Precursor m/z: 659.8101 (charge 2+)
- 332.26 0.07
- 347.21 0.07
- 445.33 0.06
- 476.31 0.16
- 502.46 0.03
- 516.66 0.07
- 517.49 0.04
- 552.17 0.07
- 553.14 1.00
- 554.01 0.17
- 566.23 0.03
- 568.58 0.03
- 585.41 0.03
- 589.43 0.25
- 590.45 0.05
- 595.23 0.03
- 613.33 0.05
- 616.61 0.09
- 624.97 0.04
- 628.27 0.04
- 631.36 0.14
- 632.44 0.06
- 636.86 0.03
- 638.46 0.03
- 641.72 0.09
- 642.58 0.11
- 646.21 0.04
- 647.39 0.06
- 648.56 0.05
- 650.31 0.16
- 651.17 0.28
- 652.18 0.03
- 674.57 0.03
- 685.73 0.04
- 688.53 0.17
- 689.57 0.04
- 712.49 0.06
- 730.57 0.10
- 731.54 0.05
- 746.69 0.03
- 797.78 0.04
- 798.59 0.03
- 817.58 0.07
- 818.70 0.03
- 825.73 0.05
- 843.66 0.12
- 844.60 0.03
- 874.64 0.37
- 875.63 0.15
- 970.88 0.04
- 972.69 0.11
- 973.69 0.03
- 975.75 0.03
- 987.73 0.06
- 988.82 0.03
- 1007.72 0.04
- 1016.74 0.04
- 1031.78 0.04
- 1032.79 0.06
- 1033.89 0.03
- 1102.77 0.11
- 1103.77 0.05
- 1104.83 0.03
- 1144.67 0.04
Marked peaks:
m/z 347.21: y3+ +GDR
m/z 476.31: y4+ +E
m/z 589.43: y5+ +L
m/z 688.53: y6+ +V
m/z 817.58: y7+ +E
m/z 874.64: y8+ +G
m/z 987.73: y9+ +L
m/z 1102.77: y10+ +D
m/z 616.61: y11++ +E
m/z 332.26: b3+ +SED
m/z 445.33: b4+ +L
m/z 502.46: b5+ +G
m/z 631.36: b6+ +E
m/z 730.57: b7+ +V
m/z 843.66: b8+ +L
m/z 972.69: b9+ +E
m/z 1144.67: b11+ +GD
m/z 613.33: b6-H2O+
m/z 712.49: b7-H2O+
m/z 651.17: precursor-H2O++
m/z 590.45: y5+ 13C
m/z 632.44: b6+ 13C
m/z 689.57: y6+ 13C
m/z 731.54: b7+ 13C
m/z 818.70: y7+ 13C
m/z 844.60: b8+ 13C
m/z 875.63: y8+ 13C
m/z 973.69: b9+ 13C
m/z 988.82: y9+ 13C
m/z 1103.77: y10+ 13C
Assignment: SEDLGEVLEGDR 0.99
Chemical formula: C53H87N15O24
Calculated mass: 1317.6048 Da
Precursor error: +0.6 ppm
Matched intensity: 52%
Measured neutral mass: 1317.606 Da

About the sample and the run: Derived from Selaginella moellendorffii. Experimental condition: run type: fraction series; material: green tissue; extract: native protein extract, size exclusion chromatography; fraction: SEC fraction 12. Digest: trypsin. Data were collected on Orbitrap Fusion Lumos. Low-resolution MS/MS; allow 0.5 m/z on fragment masses.